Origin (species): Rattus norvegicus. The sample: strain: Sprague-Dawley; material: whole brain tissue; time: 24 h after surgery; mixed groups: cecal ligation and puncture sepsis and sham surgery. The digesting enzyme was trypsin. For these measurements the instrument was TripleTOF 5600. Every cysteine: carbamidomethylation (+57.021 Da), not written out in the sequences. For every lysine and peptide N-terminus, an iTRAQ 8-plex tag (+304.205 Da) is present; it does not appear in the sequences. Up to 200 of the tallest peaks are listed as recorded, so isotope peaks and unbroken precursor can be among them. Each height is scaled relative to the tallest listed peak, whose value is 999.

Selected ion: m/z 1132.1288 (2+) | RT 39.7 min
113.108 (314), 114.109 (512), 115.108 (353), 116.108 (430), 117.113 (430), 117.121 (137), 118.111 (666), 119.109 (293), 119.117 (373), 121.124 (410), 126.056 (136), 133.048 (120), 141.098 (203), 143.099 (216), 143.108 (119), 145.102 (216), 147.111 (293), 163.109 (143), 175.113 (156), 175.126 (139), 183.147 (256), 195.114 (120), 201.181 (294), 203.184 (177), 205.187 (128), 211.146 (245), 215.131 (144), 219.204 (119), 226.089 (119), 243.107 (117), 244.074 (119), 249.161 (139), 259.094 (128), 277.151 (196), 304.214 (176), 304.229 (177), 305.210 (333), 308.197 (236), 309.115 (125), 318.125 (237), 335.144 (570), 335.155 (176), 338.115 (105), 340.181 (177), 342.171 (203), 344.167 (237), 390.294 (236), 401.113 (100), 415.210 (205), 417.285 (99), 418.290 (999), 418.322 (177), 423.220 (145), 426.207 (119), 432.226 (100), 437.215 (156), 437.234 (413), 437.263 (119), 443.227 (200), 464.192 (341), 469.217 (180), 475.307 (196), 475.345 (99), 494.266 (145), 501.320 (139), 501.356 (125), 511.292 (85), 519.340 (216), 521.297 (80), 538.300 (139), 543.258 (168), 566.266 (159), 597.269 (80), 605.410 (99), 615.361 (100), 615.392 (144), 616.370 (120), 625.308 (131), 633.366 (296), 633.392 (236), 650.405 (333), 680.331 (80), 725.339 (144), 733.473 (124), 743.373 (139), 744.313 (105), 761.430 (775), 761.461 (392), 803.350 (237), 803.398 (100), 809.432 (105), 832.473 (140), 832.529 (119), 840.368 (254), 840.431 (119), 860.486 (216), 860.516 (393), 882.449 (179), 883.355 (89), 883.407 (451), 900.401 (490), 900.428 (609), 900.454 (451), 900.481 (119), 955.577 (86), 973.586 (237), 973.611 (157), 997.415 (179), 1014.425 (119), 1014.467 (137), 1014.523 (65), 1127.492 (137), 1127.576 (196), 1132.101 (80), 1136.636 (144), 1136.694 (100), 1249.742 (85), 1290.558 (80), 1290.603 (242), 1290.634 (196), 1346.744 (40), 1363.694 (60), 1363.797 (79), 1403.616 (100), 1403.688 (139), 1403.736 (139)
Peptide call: ITNQVIYLNPPIEECR (0.99)
Formula: C93[13C]7H163N26[15N]O30S
Calculated monoisotopic mass: 2262.1985 Da
Explained intensity: 37%
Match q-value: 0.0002
Observed mass: 2262.243 Da
Order taken from the database: Q4-V5, Y7-L8, P10-E13, C15-R16
Fragment annotation:
  335.155 y2
  464.192 y3
  900.428 y7
  1014.467 y8
  1290.603 y10
  1403.688 y11
  418.290 b1
  519.340 b2
  633.392 b3
  860.516 b5
  973.586 b6
  1249.742 b8
  1363.797 b9
  318.125 y2-NH3
  883.407 y7-NH3
  743.373 y12-NH3 2+
  616.370 b3-NH3
  955.577 b6-H2O
  1346.744 b9-NH3
  390.294 a1
  1132.101 prec 2+
  308.197 int. PPI
  443.227 int. TNQV
  305.210 cleaved tag
  113.108 reporter
  114.109 reporter
  115.108 reporter
  116.108 reporter
  117.113 reporter
  117.121 reporter
  118.111 reporter
  119.109 reporter
  119.117 reporter